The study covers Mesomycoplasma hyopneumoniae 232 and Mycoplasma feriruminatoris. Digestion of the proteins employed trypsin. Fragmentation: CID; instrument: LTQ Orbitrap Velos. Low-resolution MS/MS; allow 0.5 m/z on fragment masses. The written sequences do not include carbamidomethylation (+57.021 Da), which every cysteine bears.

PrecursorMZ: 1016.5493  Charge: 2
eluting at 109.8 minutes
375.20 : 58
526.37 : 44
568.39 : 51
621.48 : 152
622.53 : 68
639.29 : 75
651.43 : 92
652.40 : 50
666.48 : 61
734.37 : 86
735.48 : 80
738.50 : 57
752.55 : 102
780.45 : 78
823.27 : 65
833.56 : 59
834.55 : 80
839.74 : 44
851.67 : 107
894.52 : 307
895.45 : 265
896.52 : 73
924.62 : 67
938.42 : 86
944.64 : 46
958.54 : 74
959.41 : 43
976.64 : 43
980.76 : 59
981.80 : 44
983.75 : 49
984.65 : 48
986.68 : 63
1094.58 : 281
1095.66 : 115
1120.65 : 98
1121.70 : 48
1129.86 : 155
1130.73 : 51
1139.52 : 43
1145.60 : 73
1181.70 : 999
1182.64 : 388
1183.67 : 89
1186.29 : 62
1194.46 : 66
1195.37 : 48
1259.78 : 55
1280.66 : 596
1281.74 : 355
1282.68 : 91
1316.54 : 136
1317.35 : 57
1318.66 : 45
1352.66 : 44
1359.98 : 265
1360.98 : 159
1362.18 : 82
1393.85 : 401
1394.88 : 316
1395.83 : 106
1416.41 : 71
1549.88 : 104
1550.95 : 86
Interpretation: ALLGQGVIVSTVNEYLAER
How sure: 0.90
Mods: none
Theoretical neutral mass: 2031.1001 Da
Precursor mass error: -7.9 ppm
Bond coverage: 11 of 18
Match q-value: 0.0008
From protein: Protein translocase subunit SecA (secA, Q601A7)
Position in protein: 116-134
Species: Mesomycoplasma hyopneumoniae
Peptide ends: one end was not made by the enzyme
Ions assigned: 375.20 is y(3), 621.48 is b(7)-H2O, 651.43 is y(5), 652.40 is y(5) 13C, 752.55 is b(8), 780.45 is y(6), 833.56 is b(9)-H2O, 834.55 is b(9)-NH3, 839.74 is y(15)^2, 851.67 is b(9), 894.52 is y(7), 924.62 is y(17)^2, 976.64 is y(8)-NH3, 1094.58 is y(9), 1095.66 is y(9) 13C, 1120.65 is b(12)-H2O, 1181.70 is y(10), 1182.64 is y(10) 13C, 1280.66 is y(11), 1281.74 is y(11) 13C, 1393.85 is y(12), 1394.88 is y(12) 13C, 1549.88 is y(14), 1550.95 is y(14) 13C